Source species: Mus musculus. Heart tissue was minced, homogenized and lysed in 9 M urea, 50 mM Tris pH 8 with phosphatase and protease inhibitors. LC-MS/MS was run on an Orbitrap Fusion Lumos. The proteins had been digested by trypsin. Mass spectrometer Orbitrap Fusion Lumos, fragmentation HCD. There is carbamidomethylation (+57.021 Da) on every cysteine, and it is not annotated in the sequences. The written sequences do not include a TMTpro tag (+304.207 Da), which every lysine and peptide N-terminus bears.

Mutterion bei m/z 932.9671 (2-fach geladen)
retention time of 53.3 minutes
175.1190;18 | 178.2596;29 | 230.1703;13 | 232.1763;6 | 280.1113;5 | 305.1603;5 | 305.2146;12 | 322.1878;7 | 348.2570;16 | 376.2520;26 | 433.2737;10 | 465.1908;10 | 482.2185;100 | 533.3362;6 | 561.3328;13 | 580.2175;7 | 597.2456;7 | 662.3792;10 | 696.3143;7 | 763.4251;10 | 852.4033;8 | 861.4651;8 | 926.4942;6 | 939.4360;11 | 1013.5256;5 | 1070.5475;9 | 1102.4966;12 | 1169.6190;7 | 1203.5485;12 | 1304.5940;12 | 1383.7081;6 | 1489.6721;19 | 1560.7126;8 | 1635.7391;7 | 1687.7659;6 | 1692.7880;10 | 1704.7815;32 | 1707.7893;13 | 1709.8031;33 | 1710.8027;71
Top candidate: AGQTTYSGVVDCFR (almost certain)
Mods: only the fixed ones
Theoretical neutral mass: 1863.9110 Da
Share of listed intensity explained: 60%
Bonds covered: 13 of 13
Protein's organism: Mus musculus
Order taken from the database: none
Peak annotations: 175.1190 (y_1), 322.1878 (y_2), 482.2185 (y_3), 597.2456 (y_4), 696.3143 (y_5), 852.4033 (y_7), 939.4360 (y_8), 1102.4966 (y_9), 1203.5485 (y_10), 1304.5940 (y_11), 1489.6721 (y_13), 376.2520 (b_1), 433.2737 (b_2), 561.3328 (b_3), 662.3792 (b_4), 763.4251 (b_5), 926.4942 (b_6), 1013.5256 (b_7), 1070.5475 (b_8), 1169.6190 (b_9), 1383.7081 (b_11), 305.1603 (y_2-NH3), 465.1908 (y_3-NH3), 580.2175 (y_4-NH3), 348.2570 (a_1), 533.3362 (a_3), 305.2146 (whole tag)